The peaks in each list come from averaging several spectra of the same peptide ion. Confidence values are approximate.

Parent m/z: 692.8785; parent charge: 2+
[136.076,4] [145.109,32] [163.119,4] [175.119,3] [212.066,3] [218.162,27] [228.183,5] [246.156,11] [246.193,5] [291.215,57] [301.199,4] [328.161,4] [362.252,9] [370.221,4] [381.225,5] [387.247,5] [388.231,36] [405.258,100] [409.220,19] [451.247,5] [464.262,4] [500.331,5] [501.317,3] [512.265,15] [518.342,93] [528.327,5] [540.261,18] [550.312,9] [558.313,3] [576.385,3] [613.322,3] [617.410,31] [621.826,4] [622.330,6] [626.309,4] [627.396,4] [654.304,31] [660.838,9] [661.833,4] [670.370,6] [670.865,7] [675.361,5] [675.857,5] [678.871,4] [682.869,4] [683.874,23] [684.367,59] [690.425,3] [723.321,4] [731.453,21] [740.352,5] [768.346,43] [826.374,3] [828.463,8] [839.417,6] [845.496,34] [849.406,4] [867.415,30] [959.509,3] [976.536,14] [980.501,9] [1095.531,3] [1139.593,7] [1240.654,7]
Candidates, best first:
  [iTRAQ4plex]-TYMNNVINK[iTRAQ4plex] (prob. 99%)
Chemical formula: C55[13C]6H101N15[15N]2O17S
Theoretical neutral mass: 1383.7424 Da
Explained intensity: 84%
Bonds covered: 8 of 8
Residues the ladder does not order: none
Fragment matches: 136.076 Imm-Y | 145.109 intact tag | 218.162 a1 | 246.156 b1 | 291.215 y1 | 328.161 internal NNV | 381.225 a2 | 387.247 y2-H2O | 388.231 y2-NH3 | 405.258 y2 | 409.220 b2 | 500.331 y3-H2O | 501.317 y3-NH3 | 512.265 a3 | 518.342 y3 | 540.261 b3 | 617.410 y4 | 626.309 a4 | 654.304 b4 | 683.874 precursor-H2O 2+ | 684.367 precursor-NH3 2+ | 731.453 y5 | 740.352 a5 | 768.346 b5 | 828.463 y6-NH3 | 839.417 a6 | 845.496 y6 | 849.406 b6-H2O | 867.415 b6 | 959.509 y7-NH3 | 976.536 y7 | 980.501 b7 | 1139.593 y8

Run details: Origin (species): Plasmodium falciparum. Ions fragmented via HCD.